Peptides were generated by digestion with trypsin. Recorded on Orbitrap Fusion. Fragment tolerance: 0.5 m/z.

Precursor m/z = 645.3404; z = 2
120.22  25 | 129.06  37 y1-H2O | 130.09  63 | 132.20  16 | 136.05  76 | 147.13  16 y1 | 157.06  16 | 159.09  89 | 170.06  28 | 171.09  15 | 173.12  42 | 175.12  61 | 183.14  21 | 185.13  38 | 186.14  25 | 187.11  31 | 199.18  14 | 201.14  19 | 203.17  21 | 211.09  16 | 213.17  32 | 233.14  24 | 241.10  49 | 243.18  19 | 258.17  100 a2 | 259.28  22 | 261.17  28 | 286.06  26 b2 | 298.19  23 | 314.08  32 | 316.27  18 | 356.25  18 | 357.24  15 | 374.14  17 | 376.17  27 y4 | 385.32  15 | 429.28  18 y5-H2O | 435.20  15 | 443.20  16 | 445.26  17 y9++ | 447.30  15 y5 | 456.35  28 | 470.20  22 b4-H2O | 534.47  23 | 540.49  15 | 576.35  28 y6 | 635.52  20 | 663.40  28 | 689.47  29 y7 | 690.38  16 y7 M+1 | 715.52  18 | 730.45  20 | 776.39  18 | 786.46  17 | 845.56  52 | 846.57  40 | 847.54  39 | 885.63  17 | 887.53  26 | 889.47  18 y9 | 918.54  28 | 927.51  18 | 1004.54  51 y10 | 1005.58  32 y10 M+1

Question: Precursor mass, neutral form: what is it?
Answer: First m/z − 1.00728, then × 2: 1288.666 Da.

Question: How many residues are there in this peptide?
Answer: Number of residues: 12.

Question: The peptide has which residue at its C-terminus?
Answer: Lysine, symbol K.

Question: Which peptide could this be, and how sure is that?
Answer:
1. WVDSLLEATAGK	99%

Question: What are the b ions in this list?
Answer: b2.

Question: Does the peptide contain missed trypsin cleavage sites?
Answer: None.